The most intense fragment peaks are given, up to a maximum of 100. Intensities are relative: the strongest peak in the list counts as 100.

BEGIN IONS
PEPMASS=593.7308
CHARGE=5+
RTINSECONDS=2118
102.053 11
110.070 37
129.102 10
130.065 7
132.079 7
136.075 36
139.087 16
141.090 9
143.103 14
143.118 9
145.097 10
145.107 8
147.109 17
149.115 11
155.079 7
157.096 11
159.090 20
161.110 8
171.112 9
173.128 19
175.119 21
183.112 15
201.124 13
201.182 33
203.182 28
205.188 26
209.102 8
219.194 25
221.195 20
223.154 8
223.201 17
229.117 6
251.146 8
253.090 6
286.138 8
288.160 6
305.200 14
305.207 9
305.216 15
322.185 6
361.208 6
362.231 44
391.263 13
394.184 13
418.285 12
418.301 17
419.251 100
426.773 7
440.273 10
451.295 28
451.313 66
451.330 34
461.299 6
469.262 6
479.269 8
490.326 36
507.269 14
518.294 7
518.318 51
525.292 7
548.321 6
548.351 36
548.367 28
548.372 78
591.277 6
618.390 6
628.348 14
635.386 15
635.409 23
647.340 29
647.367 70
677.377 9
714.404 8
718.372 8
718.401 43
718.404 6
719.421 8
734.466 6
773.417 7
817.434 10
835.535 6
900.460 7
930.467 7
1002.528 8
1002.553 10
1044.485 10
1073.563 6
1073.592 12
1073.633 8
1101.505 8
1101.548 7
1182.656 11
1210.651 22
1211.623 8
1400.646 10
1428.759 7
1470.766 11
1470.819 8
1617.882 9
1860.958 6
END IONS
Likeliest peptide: (itraq8)-GGVEAVGQAHIFFQDGLVTVSPK(itraq8)
How sure: 0.99
Elemental formula: C121[13C]14H214N34[15N]2O38
Mass error: -5.2 ppm
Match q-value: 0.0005
Source protein: VWFD domain-containing protein (FCGBP, A0ABI8AHQ9)
Protein positions: 2927-2949
Species: Felis catus
Marked peaks: y1 451.313, y2 548.372, y3 635.409, y4 734.466, y5 835.535, y19+++ 773.417, b1 362.231, b2 419.251, b3 518.318, b4 647.367, b5 718.404, b8 1002.553, b9 1073.592, b10 1210.651, b12 1470.819, b13 1617.882, b15 1860.958, a2 391.263, a3 490.326, a10 1182.656, int(GVE) 286.138, int(AHI) 322.185, int(GQAH) 394.184, imm. H 110.070, tag ion 305.216

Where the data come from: Taxon: Felis catus. Experimental condition: time: 7 days post-infection. Proteolysis: trypsin. Spectra were acquired on TripleTOF 5600.